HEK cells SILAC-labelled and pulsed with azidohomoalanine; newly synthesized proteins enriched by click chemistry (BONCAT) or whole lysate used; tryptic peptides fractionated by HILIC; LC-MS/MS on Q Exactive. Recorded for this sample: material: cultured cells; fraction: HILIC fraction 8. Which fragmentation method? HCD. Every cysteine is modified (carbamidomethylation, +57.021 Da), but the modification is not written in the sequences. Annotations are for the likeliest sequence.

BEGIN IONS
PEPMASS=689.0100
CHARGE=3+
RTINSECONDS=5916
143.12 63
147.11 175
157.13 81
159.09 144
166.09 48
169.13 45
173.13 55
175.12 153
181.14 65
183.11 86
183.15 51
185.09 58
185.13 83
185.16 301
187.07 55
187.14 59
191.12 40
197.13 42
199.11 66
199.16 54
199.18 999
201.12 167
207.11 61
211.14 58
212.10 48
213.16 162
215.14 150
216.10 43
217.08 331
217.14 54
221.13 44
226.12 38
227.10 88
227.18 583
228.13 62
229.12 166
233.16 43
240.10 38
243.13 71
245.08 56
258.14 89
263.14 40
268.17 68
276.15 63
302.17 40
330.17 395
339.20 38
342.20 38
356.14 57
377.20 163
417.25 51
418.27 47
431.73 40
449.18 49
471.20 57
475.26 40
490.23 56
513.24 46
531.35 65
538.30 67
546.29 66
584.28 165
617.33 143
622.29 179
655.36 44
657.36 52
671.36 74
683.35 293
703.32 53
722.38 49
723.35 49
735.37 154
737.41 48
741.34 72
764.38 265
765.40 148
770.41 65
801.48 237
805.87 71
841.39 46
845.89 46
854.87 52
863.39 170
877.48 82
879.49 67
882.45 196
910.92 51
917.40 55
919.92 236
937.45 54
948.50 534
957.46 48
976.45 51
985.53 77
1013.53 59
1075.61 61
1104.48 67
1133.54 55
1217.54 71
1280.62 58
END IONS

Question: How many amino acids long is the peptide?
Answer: Its length is 17 residues.

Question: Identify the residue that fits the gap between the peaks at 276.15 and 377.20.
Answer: gap=101.05; residue=threonine (T); residue mass=101.05

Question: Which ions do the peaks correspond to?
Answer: 147.11 [y1] | 199.18 [a2] | 227.18 [b2] | 258.14 [y2-H2O] | 276.15 [y2] | 342.20 [int LLD] | 377.20 [y3] | 490.23 [y4-H2O] | 622.29 [y5] | 671.36 [b6] | 722.38 [b12^2+] | 735.37 [y6] | 741.34 [y12^2+] | 805.87 [y13^2+] | 854.87 [y14-NH3^2+] | 863.39 [y14^2+] | 882.45 [y7] | 910.92 [y15-H2O^2+] | 919.92 [y15^2+] | 976.45 [y16^2+] | 1133.54 [y9] | 1280.62 [y10]

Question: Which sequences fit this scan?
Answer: ILLDESNFNHFLNMTEK
Match confidence: high
Alternatives: n/a
Probably mixed in: VLSEQLSQQTALFAEIER, 3+, precursor 688.03. Ions: 175.12 [y1] | 213.16 [b2] | 417.25 [y3] | 546.29 [y4] | 617.33 [y5] | 877.48 [y7] | 1013.53 [b9]